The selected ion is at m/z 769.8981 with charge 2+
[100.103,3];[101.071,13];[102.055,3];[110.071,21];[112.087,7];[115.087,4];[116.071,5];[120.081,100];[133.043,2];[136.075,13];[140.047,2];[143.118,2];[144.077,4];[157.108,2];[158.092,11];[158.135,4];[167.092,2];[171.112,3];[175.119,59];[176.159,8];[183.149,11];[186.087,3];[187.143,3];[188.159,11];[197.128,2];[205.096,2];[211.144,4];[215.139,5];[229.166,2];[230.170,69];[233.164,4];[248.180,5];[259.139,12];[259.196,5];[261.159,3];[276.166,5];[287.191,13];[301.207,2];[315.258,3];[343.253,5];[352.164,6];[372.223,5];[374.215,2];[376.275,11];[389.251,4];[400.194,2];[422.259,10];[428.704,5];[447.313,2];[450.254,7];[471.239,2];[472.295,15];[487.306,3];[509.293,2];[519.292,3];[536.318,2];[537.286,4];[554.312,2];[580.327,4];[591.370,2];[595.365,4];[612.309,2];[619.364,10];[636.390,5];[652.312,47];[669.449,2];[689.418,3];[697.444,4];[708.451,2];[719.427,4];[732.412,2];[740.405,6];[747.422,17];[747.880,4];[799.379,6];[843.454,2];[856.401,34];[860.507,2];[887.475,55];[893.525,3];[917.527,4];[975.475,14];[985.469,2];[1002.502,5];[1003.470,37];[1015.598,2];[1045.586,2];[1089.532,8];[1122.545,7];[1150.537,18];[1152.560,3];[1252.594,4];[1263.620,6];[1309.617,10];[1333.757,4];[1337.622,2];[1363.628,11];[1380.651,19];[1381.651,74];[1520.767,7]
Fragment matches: 112.087 = Imm-R-NH3, 120.081 = Imm-F, 136.075 = Imm-Y, 157.108 = y1-H2O, 158.092 = y1-NH3, 175.119 = y1, 187.143 = int(LT-CO), 197.128 = int(LT-H2O), 205.096 = int(FG), 215.139 = int(LT), 230.170 = tag ion, 233.164 = int(FL-CO), 259.139 = y2-NH3, 259.196 = a1, 261.159 = int(FL), 276.166 = y2, 287.191 = b1, 352.164 = int(FGF), 372.223 = y3-NH3, 389.251 = y3, 422.259 = a2, 450.254 = b2, 509.293 = a3, 519.292 = y4-NH3, 536.318 = y4, 537.286 = b3, 652.312 = b4, 740.405 = y6, 799.379 = b5, 856.401 = b6, 887.475 = y7, 975.475 = a7, 1002.502 = y8, 1003.470 = b7, 1089.532 = y9, 1122.545 = a8, 1150.537 = b8, 1252.594 = y10, 1263.620 = b9
Peptide: [TMT6plex]-GYSDFGFFLTR
Reliability: 99%
Lower-ranked matches: none
Mass error: +3.1 ppm | Species: Nematostella vectensis | Precursor neutral mass: 1537.782 Da | Stretches of unproven order: none

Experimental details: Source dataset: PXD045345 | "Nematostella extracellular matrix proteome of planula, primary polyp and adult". The sample was prepared from Nematostella vectensis. Sample conditions: material: decellularized mesoglea (extracellular matrix). The digestion used trypsin. MS/MS acquired on Q Exactive.